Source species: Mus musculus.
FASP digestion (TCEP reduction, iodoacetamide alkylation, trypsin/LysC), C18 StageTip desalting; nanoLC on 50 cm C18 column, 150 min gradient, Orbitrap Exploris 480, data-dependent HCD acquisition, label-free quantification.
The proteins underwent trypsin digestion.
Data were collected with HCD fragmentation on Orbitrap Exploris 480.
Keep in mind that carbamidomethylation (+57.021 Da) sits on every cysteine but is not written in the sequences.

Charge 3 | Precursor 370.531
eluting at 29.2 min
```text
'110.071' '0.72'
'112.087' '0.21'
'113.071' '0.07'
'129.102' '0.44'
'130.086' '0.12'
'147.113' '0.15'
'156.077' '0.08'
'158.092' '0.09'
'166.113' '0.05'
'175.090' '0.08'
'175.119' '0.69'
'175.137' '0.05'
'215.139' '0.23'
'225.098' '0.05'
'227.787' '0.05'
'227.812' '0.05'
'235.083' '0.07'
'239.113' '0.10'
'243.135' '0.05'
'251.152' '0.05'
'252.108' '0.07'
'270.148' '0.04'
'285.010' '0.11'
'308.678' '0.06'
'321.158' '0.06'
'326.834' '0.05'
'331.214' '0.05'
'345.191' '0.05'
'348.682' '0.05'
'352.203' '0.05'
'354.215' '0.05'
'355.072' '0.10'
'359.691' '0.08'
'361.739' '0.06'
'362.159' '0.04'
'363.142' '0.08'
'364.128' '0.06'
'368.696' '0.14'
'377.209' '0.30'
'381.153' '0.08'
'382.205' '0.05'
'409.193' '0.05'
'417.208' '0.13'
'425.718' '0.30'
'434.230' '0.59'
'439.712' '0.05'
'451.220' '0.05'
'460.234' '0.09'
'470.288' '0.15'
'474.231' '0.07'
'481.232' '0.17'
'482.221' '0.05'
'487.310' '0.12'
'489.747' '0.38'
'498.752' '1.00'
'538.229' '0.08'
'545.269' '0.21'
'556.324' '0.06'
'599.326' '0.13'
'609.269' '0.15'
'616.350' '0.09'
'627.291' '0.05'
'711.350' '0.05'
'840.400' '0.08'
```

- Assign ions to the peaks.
  y1 +R: 175.12
y2++ +R: 166.11
y4 +GV: 487.31
y5 +E: 616.35
y5++: 308.68
y6++ +H: 377.21
y7++ +N: 434.23
y8++ +E: 498.75
b2 +IE: 243.14
y1-NH3: 158.09
y5-NH3: 599.33
y6-NH3++: 368.70
y7-NH3++: 425.72
y8-H2O++: 489.75
a2: 215.14
internal NH: 252.11
internal ENH-H2O: 363.14
internal ENH: 381.15
H immonium: 110.07
R-NH3 immonium: 112.09

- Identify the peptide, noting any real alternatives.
    IENHEGVRR (prob. 99%)

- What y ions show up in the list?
  y1, y2, y4, y5, y6, y7 and y8.

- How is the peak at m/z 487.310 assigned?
  The annotation at m/z 487.310 is y4, which stands for the last 4 residues (GVRR), charge 1+.

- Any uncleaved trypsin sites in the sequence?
  Missed cleavages: 1; C-terminal to R8.